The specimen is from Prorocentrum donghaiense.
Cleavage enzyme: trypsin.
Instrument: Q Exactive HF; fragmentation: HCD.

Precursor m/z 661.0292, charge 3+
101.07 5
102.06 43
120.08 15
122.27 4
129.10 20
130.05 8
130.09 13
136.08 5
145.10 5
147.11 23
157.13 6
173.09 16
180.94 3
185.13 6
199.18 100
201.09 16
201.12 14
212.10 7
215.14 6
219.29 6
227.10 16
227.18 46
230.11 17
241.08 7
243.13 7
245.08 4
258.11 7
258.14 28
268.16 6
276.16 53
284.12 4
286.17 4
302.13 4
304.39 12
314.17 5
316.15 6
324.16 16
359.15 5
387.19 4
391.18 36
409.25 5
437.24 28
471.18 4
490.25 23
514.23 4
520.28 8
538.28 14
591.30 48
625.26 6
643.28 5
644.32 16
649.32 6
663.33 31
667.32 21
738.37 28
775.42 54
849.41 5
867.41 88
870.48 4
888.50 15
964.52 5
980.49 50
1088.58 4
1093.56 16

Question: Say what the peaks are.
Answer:
147.11  y1 +K
276.16  y2 +E
391.18  y3 +D
490.25  y4 +V
591.30  y5 +T
775.42  y7 +LA
888.50  y8 +L
1088.58  y10 +AE
227.18  b2 +LL
129.10  y1-H2O
130.09  y1-NH3
258.14  y2-H2O
644.32  y6-H2O
199.18  a2
145.10  int AT-CO
157.13  int LA-CO
173.09  int AT
185.13  int LA
201.09  int EA
201.12  int TV
215.14  int IT
227.10  int PE
243.13  int EI
245.08  int DE
268.16  int LAT-H2O
284.12  int TEA-H2O
286.17  int LAT
302.13  int TEA
314.17  int AEL
316.15  int TVD
324.16  int PPE
387.19  int ATVD
437.24  int LPPE
538.28  int PPEIT
667.32  int PPEITE
102.06  Imm-E

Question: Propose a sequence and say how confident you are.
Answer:
1) LLPPEITEAELLATVDEK, 0.99

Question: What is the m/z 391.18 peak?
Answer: Assignment for m/z 391.18: y3, i.e. the last 3 residues (DEK), charge 1+.

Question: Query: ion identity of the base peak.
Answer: Assignment for m/z 199.18: a2, i.e. the first 2 residues (LL), charge 1+, minus CO.

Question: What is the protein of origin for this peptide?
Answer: UPF3 domain-containing protein (PCOR1329_LOCUS68236, A0ABN9WNR5, Prorocentrum cordatum), residues 5 to 22.